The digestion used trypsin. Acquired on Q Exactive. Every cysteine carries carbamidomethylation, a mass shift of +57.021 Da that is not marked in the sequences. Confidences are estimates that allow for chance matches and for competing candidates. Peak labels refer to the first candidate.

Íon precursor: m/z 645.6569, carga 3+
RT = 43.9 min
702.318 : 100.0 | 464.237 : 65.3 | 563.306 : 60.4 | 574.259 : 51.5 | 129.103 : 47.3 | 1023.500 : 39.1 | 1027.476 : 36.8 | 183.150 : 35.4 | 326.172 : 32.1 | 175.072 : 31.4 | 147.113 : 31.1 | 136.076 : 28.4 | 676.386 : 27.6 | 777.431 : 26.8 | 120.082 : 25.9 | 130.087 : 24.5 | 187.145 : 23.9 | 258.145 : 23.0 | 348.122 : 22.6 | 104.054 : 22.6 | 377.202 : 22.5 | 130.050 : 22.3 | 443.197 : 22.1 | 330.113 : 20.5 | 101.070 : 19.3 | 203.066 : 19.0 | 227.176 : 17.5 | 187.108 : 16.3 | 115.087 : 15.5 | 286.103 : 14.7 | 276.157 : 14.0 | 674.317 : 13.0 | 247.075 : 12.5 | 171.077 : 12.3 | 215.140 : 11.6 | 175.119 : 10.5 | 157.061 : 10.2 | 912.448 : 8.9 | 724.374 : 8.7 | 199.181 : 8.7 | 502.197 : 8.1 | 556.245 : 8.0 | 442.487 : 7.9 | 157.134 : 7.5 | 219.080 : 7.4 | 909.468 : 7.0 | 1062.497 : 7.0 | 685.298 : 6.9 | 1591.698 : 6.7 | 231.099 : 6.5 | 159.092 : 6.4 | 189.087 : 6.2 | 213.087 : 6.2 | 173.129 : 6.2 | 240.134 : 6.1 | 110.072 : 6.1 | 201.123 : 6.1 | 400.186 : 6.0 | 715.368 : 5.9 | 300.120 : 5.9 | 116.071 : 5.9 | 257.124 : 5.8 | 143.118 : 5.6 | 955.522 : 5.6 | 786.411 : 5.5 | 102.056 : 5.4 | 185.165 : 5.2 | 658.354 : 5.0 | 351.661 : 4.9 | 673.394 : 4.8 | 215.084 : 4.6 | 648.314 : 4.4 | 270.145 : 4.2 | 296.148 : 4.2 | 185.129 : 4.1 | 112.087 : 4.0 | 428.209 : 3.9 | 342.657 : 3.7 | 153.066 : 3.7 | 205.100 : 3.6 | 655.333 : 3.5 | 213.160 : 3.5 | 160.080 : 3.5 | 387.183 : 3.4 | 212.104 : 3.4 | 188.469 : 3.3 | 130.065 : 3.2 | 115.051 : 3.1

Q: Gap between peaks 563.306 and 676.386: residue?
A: The residue matching the gap of 113.080 is leucine or isoleucine (L/I), residue mass 113.084.

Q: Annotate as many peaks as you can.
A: 702.318 = b6, 464.237 = y4, 563.306 = y5, 574.259 = b5, 129.103 = y1-H2O, 1023.500 = y9, 1027.476 = b9, 326.172 = internal PID, 175.072 = a2, 147.113 = y1, 676.386 = y6, 777.431 = y7, 130.087 = y1-NH3, 187.145 = internal TI-CO, 258.145 = y2-H2O, 348.122 = internal DMT, 104.054 = imm. M, 377.202 = y3, 330.113 = internal DMT-H2O, 101.070 = imm. Q, 203.066 = b2, 187.108 = internal VS, 286.103 = b3-H2O, 276.157 = y2, 674.317 = a6, 247.075 = internal DM, 171.077 = internal ST-H2O, 215.140 = internal TI, 912.448 = b8, 556.245 = b5-H2O, 219.080 = internal DM-CO, 685.298 = b6-NH3, 231.099 = internal TE, 189.087 = internal ST, 213.087 = internal TE-H2O, 400.186 = b7++, 102.056 = imm. E, 185.165 = internal IV-CO, 351.661 = b6++, 112.087 = imm. R-NH3, 342.657 = b6-H2O++, 213.160 = internal IV

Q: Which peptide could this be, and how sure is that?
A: DSTNRQPIDMTIVSTEK (99%)

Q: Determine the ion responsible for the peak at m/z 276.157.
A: m/z 276.157 is assigned as y2, that is, the last 2 residues (EK), charge 1+.

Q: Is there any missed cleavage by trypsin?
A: 1, namely after R5.

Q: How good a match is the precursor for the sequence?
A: The m/z calculates to 645.6544, so the error is +3.8 ppm.